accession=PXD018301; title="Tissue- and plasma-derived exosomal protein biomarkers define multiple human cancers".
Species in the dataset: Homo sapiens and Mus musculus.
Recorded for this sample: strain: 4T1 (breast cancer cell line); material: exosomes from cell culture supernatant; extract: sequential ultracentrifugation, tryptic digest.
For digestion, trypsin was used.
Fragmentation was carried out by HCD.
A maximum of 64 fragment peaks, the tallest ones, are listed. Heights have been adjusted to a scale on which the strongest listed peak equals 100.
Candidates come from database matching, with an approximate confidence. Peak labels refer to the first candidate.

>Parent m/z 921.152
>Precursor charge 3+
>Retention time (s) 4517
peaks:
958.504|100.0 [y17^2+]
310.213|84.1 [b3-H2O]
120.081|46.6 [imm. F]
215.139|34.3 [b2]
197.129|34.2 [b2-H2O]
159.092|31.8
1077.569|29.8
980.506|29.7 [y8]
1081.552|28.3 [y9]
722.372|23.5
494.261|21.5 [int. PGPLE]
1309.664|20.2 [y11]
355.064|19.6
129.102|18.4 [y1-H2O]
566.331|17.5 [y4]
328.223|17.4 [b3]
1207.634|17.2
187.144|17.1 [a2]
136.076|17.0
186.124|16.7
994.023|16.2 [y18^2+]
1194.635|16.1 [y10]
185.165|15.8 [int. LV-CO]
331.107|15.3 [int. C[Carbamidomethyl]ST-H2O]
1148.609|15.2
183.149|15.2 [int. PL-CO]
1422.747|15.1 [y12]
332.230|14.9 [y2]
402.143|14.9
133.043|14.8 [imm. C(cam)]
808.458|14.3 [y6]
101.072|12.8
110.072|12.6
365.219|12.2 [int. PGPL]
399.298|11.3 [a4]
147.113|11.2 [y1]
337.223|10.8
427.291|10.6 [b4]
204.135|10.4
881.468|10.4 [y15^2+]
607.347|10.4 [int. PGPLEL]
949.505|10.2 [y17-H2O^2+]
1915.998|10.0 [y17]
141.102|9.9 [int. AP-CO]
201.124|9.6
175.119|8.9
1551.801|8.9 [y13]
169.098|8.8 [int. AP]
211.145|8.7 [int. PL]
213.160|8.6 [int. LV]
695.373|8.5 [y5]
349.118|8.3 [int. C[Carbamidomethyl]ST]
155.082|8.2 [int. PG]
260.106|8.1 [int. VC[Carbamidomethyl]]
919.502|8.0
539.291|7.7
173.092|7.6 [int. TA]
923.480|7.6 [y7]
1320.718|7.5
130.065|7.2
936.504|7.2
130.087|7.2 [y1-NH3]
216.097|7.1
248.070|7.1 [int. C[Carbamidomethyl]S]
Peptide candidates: {"LTLVC[Carbamidomethyl]STAPGPLELDLTGDLESFK[Carbamidomethyl]K": "75%"}
Precursor neutral mass: 2760.434 Da